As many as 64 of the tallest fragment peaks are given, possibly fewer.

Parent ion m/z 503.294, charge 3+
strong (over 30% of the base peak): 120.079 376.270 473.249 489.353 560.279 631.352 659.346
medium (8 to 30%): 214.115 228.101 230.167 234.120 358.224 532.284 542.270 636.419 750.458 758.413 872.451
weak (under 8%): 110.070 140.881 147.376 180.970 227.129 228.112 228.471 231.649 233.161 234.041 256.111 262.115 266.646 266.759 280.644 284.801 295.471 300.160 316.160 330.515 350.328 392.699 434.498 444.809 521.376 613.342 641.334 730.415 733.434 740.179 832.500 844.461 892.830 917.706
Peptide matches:
* [TMT6plex]-QDSVVNFLK[TMT6plex] (99%)
Molecular formula: C63[13C]8H116N14[15N]2O19 | Cleavages seen: 8 of 8 | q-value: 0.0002 | Taxon: Mus musculus
Assignments: 120.079 imm F; 214.115 internal VN; 230.167 cleaved tag; 234.120 internal NF-CO; 262.115 internal NF; 358.224 b1; 376.270 y1; 473.249 b2; 489.353 y2; 532.284 a3; 542.270 b3-H2O; 560.279 b3; 631.352 a4; 636.419 y3; 641.334 b4-H2O; 659.346 b4; 730.415 a5; 733.434 y4-NH3; 750.458 y4; 758.413 b5; 832.500 y5-NH3; 844.461 a6; 872.451 b6

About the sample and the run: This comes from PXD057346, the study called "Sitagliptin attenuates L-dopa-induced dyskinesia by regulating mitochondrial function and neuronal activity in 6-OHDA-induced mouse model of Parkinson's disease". The sample under study is from Mus musculus. Striatal proteins digested on S-Trap with trypsin/LysC, TMT 11-plex labelled, pooled, high-pH reversed-phase fractionated into 24 fractions; nanoLC on C18 with Orbitrap Exploris 240 plus FAIMS Pro (CV -45/-60), HCD MS/MS. Recorded for this sample: run type: fraction series; material: striatum; mixed conditions: vehicle + L-dopa and sitagliptin + L-dopa; fraction: fraction 09. Digestion was done with trypsin. Which instrument and fragmentation? Orbitrap Exploris 240 and HCD.